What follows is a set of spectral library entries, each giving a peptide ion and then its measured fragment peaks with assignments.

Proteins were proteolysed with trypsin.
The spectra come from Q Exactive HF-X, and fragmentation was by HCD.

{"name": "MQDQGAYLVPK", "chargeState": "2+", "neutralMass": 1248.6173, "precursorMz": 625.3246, "data": [[101.07, 4, "Q immonium"], [104.05, 62, "M immonium"], [110.07, 3], [120.08, 2], [129.07, 2, "int. GA"], [129.10, 22, "y1-H2O"], [130.09, 4, "y1-NH3"], [133.06, 2], [136.08, 5, "Y immonium"], [147.11, 16, "y1"], [149.08, 37], [170.07, 1], [175.12, 3], [187.15, 6], [197.13, 3, "int. VP"], [200.14, 2], [201.13, 2], [212.11, 2], [215.14, 8], [218.15, 2], [223.11, 3], [226.06, 2], [226.09, 2], [226.16, 13, "y2-H2O"], [227.07, 3], [232.11, 3, "a2"], [243.08, 17, "b2-NH3"], [243.14, 2], [244.10, 13, "int. QD"], [244.17, 100, "y2"], [260.11, 34, "b2"], [268.17, 2], [277.16, 2, "int. YL"], [292.13, 5, "int. GAY"], [301.12, 2, "int. DQG"], [343.24, 13, "y3"], [348.19, 2, "int. AYL"], [355.13, 3], [358.11, 3, "b3-NH3"], [372.16, 8, "int. QDQ"], [375.14, 10, "b3"], [377.22, 2], [392.16, 4], [403.17, 5], [405.22, 11, "int. GAYL"], [412.15, 4], [414.28, 15], [456.32, 5, "y4"], [476.29, 3], [483.19, 6], [488.26, 2], [503.20, 2, "b4"], [504.29, 7], [514.77, 2], [516.25, 6], [533.28, 2], [535.22, 5], [550.80, 8, "y10-H2O 2+"], [572.29, 2], [589.27, 2], [607.80, 2], [608.30, 3], [613.26, 2], [615.33, 3], [616.34, 3], [616.82, 2], [619.39, 5, "y5"], [620.30, 2], [630.30, 2], [631.27, 5], [632.36, 3], [646.25, 6], [648.31, 11], [679.40, 2], [685.37, 2], [690.43, 3, "y6"], [702.35, 1], [719.38, 2], [729.36, 3], [730.35, 3], [747.44, 11, "y7"], [759.34, 4], [776.35, 2], [788.44, 2], [794.31, 2], [808.44, 1], [857.43, 2], [858.49, 4, "y8-NH3"], [875.51, 6, "y8"], [907.42, 3, "b8"], [908.45, 2], [990.54, 25, "y9"], [1006.49, 3, "b9"], [1007.52, 3], [1024.54, 3], [1036.51, 3], [1101.58, 4, "y10-NH3"], [1102.56, 2], [1118.60, 2, "y10"], [1136.52, 2]]}
Assignment confidence: 0.99

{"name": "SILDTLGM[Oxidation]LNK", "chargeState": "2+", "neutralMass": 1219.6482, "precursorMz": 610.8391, "data": [[102.06, 3], [120.08, 18], [128.11, 3], [129.10, 21, "y1-H2O"], [130.09, 6, "y1-NH3"], [136.08, 14], [143.12, 2], [147.11, 15, "y1"], [157.14, 3], [159.09, 5], [169.14, 3], [173.13, 100, "a2"], [175.09, 3], [175.12, 4], [183.12, 4, "b2-H2O"], [183.15, 18], [187.15, 3], [189.07, 3], [197.13, 3], [199.18, 4], [200.14, 5], [201.13, 56, "b2"], [211.15, 17], [215.14, 3], [216.14, 3], [217.08, 2], [217.14, 26], [227.18, 3], [228.14, 4], [229.12, 15], [234.15, 12], [241.16, 2], [245.13, 18], [247.11, 8], [260.20, 4], [261.16, 7, "y2"], [265.12, 15], [275.11, 3], [293.12, 5], [296.20, 2, "b3-H2O"], [306.16, 4], [312.16, 4, "int. LDT-H2O"], [314.21, 5, "b3"], [330.17, 5, "int. LDT"], [334.16, 3], [342.21, 3, "int. ILD"], [347.24, 9], [355.07, 3], [358.22, 5], [371.24, 6], [374.25, 6, "y3"], [388.19, 2], [399.23, 3], [431.21, 5], [474.26, 2], [485.30, 3], [487.33, 2], [494.26, 2], [498.30, 6], [501.77, 4, "y9-H2O 2+"], [503.22, 4], [512.28, 3, "b5-H2O"], [514.31, 5, "y5-CH4SO"], [518.19, 3], [542.32, 6], [549.30, 13], [554.78, 63], [557.35, 16], [560.26, 3], [578.30, 19, "y5"], [579.30, 4], [593.25, 5], [598.87, 12], [627.39, 3, "y6-CH4SO"], [655.41, 6], [660.33, 3], [665.27, 3], [678.34, 21], [685.45, 4], [691.39, 8, "y6"], [712.92, 8], [715.45, 4], [728.45, 6, "y7-CH4SO"], [762.31, 5], [769.47, 4], [769.96, 3], [792.44, 15, "y7"], [843.46, 10, "y8-CH4SO"], [855.55, 3], [864.42, 49], [875.40, 6], [889.46, 4, "y8-H2O"], [907.47, 23, "y8"], [956.55, 15, "y9-CH4SO"], [969.59, 3], [1011.49, 39], [1020.55, 26, "y9"], [1066.60, 3], [1083.64, 4], [1108.54, 12]]}
Assignment confidence: 0.99

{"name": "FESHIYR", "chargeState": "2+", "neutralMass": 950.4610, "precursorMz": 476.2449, "data": [[101.07, 3], [110.07, 2, "H immonium"], [112.09, 3, "R-NH3 immonium"], [113.07, 2], [115.09, 2], [116.07, 2], [120.08, 20, "F immonium"], [129.10, 4], [130.09, 2], [136.08, 18, "Y immonium"], [142.12, 1], [143.12, 2], [147.11, 3], [153.10, 4], [156.12, 2], [157.11, 1, "y1-H2O"], [158.09, 8, "y1-NH3"], [169.14, 2], [173.13, 9], [175.12, 21, "y1"], [181.10, 2], [187.15, 33], [191.08, 3], [201.13, 2], [204.14, 1], [206.08, 2], [212.11, 1], [215.14, 3], [225.10, 2], [232.14, 3], [233.10, 3], [245.13, 2], [249.13, 5, "a2"], [249.16, 3], [251.11, 68, "b4 2+"], [267.12, 2], [271.18, 4], [277.12, 2, "b2"], [278.15, 5], [279.10, 10], [286.15, 1, "y4-NH3 2+"], [287.15, 6], [288.21, 100], [292.13, 2], [294.67, 3, "y4 2+"], [300.92, 2], [303.18, 6], [304.18, 3], [310.18, 5], [318.11, 2], [322.19, 2], [336.12, 10], [338.19, 6, "y2"], [347.21, 2], [361.24, 2], [384.18, 2], [385.71, 2], [393.70, 2, "y6-H2O 2+"], [403.23, 2], [416.26, 1], [416.86, 1], [419.21, 3], [427.17, 2], [434.24, 1, "y3-NH3"], [449.22, 1], [451.27, 4, "y3"], [458.24, 4], [466.25, 17], [484.27, 1], [492.23, 2], [499.18, 2], [532.28, 3], [537.28, 10], [548.25, 3], [565.28, 1], [574.78, 1], [576.29, 2], [577.28, 1], [588.33, 2, "y4"], [590.23, 1], [591.30, 7], [594.31, 61], [621.32, 4], [646.25, 2], [647.31, 5], [654.37, 1], [663.28, 66], [673.37, 5], [674.37, 1], [675.36, 8, "y5"], [676.36, 2], [736.34, 17], [738.34, 2], [750.38, 3], [770.42, 5], [776.36, 3], [786.38, 2], [794.39, 2], [804.40, 2, "y6"], [849.42, 3]]}
Assignment confidence: 0.98

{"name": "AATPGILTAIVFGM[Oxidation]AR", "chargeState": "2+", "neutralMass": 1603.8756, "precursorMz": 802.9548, "data": [[115.09, 7, "a2"], [120.08, 9, "F immonium"], [129.10, 8], [143.08, 19, "b2"], [147.11, 10], [155.08, 35], [169.14, 9], [172.11, 8], [175.12, 10, "y1"], [181.10, 7], [186.09, 7], [187.15, 12], [197.13, 7], [199.11, 11], [199.18, 54], [201.13, 11], [213.16, 6], [215.14, 15], [217.14, 16], [218.15, 15], [227.18, 100], [229.12, 9], [238.12, 9, "int. TPG-H2O"], [240.17, 18], [244.13, 23, "b3"], [245.14, 23], [256.13, 10, "int. TPG"], [268.17, 67, "int. PGI"], [300.91, 7], [300.96, 11], [333.18, 17], [339.21, 9], [340.26, 54], [341.22, 8], [344.20, 14], [351.21, 8], [353.26, 22], [358.14, 6], [358.22, 13], [369.22, 9, "int. TPGI"], [380.20, 7, "b5-H2O"], [381.25, 30, "int. PGIL"], [386.22, 6, "y4-CH4SO"], [398.21, 7, "b5"], [405.22, 6], [417.01, 6], [422.25, 9], [432.25, 14], [450.22, 28, "y4"], [457.29, 11], [464.29, 16], [471.31, 12], [482.30, 16, "int. PGILT"], [493.28, 24, "b6-H2O"], [498.34, 8], [511.29, 15, "b6"], [533.29, 8, "y5-CH4SO"], [535.33, 15], [545.34, 14], [553.34, 24, "int. PGILTA"], [597.29, 38, "y5"], [605.34, 6], [606.37, 11, "b7-H2O"], [624.38, 9, "b7"], [632.36, 15, "y6-CH4SO"], [645.41, 7], [649.40, 8], [666.43, 14], [672.39, 23, "y13-H2O 2+"], [681.39, 57, "y13 2+"], [690.91, 8], [694.39, 9], [696.36, 56, "y6"], [708.40, 20], [722.92, 17, "y14-H2O 2+"], [731.92, 9, "y14 2+"], [745.44, 19, "y7-CH4SO"], [765.51, 6], [785.45, 9], [809.44, 51, "y7"], [816.48, 17, "y8-CH4SO"], [821.49, 15], [880.48, 47, "y8"], [917.53, 36, "y9-CH4SO"], [949.55, 9], [981.53, 88, "y9"], [986.62, 14], [1030.62, 38, "y10-CH4SO"], [1034.56, 7], [1036.58, 64], [1037.57, 16], [1094.61, 72, "y10"], [1135.65, 46], [1200.73, 10, "y12-CH4SO"], [1207.71, 8, "y11"], [1264.74, 16, "y12"], [1266.70, 36], [1297.79, 18], [1361.79, 25, "y13"], [1379.78, 17]]}
Assignment confidence: 0.99

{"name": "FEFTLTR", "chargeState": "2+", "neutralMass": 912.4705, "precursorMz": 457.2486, "data": [[102.06, 4, "E immonium"], [103.06, 2], [110.07, 1], [120.08, 100, "F immonium"], [129.10, 7], [130.09, 2], [136.08, 1], [147.11, 4], [157.14, 2], [158.09, 1, "y1-NH3"], [159.09, 1], [173.13, 2], [175.12, 9, "y1"], [176.11, 1], [183.12, 1], [185.13, 1], [185.17, 1], [186.09, 8], [187.15, 6, "int. TL-CO"], [191.12, 8], [199.18, 2], [200.14, 3], [201.13, 4], [204.10, 1], [204.14, 1], [215.14, 3, "int. TL"], [219.12, 4], [221.13, 2], [226.12, 1], [228.14, 1], [229.12, 2], [231.12, 3], [244.13, 1], [249.13, 58, "a2"], [254.15, 1], [259.14, 3, "y2-NH3"], [260.20, 2], [276.17, 5, "y2"], [277.12, 26, "b2"], [300.94, 3], [301.19, 2], [310.19, 1, "y5-H2O 2+"], [313.16, 1], [344.20, 1], [347.23, 3], [360.16, 1], [372.23, 1, "y3-NH3"], [374.24, 1], [389.26, 8, "y3"], [418.27, 6], [479.81, 1], [487.33, 1], [490.30, 24, "y4"], [500.29, 1], [526.84, 1], [527.34, 2], [531.36, 5], [537.32, 1], [572.35, 1], [584.35, 2], [593.35, 1], [602.36, 1], [618.37, 4], [619.37, 5, "y5-H2O"], [620.36, 2], [627.87, 2], [628.37, 3], [637.37, 75, "y5"], [648.31, 4], [685.43, 1], [689.41, 2], [701.44, 1], [748.41, 5, "y6-H2O"], [761.39, 2], [766.42, 18, "y6"], [830.51, 2]]}
Assignment confidence: 0.99

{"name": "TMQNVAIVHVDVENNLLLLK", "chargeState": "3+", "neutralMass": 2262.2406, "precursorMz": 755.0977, "data": [[101.07, 34, "Q immonium"], [104.05, 10, "M immonium"], [110.07, 11, "H immonium"], [120.08, 5], [129.10, 13, "y1-H2O"], [130.09, 5, "y1-NH3"], [147.11, 13, "y1"], [157.10, 80], [185.17, 12, "int. IV-CO"], [186.13, 4, "int. NV-CO"], [199.18, 6, "int. LL-CO"], [205.10, 100, "a2"], [213.16, 5, "int. IV"], [214.12, 4, "int. NV"], [226.09, 5], [227.18, 7, "int. LL"], [233.10, 32, "b2"], [237.14, 9, "int. VH"], [243.11, 13, "int. QN"], [260.11, 11], [260.20, 19, "y2"], [272.13, 6], [275.17, 6], [284.20, 4, "int. VAI"], [285.16, 8, "int. NVA"], [297.16, 6], [300.94, 12], [325.15, 8], [342.18, 8, "int. QNV"], [343.20, 4], [361.16, 10, "b3"], [371.20, 4], [373.29, 13, "y3"], [390.20, 7], [396.19, 9], [398.25, 6], [413.22, 8, "int. QNVA"], [421.26, 7, "int. AIVH"], [458.18, 4, "b4-NH3"], [475.20, 8, "b4"], [486.37, 7, "y4"], [503.29, 4], [509.28, 6], [520.33, 8], [526.30, 6], [529.25, 4], [532.23, 4], [536.77, 5], [545.28, 4], [545.78, 4], [546.28, 8], [557.24, 5, "b5-NH3"], [574.27, 7], [593.32, 6], [601.82, 4], [602.32, 6], [602.83, 8], [635.36, 5], [652.84, 4], [654.39, 4], [671.73, 18], [703.91, 24, "y12 2+"], [709.38, 4], [716.87, 4], [718.38, 6], [734.43, 4], [753.45, 16, "y13 2+"], [759.41, 4], [762.43, 4], [764.90, 7], [773.41, 7], [775.40, 13], [809.99, 13, "y14 2+"], [827.55, 8, "y7"], [832.43, 46], [845.51, 45, "y15 2+"], [895.05, 12, "y16 2+"], [945.51, 13], [946.51, 14], [952.07, 29, "y17 2+"], [956.59, 7, "y8"], [957.58, 5], [1007.10, 7], [1007.58, 33, "y18-NH3 2+"], [1016.10, 25, "y18 2+"], [1039.52, 5], [1055.67, 6], [1058.59, 7], [1072.53, 4], [1089.55, 5], [1091.55, 7], [1138.60, 4], [1170.69, 24, "y10"], [1203.64, 5], [1204.65, 6], [1269.75, 19, "y11"], [1317.71, 4], [1406.82, 15, "y12"], [1505.89, 9, "y13"], [1506.87, 6]]}
Assignment confidence: 0.99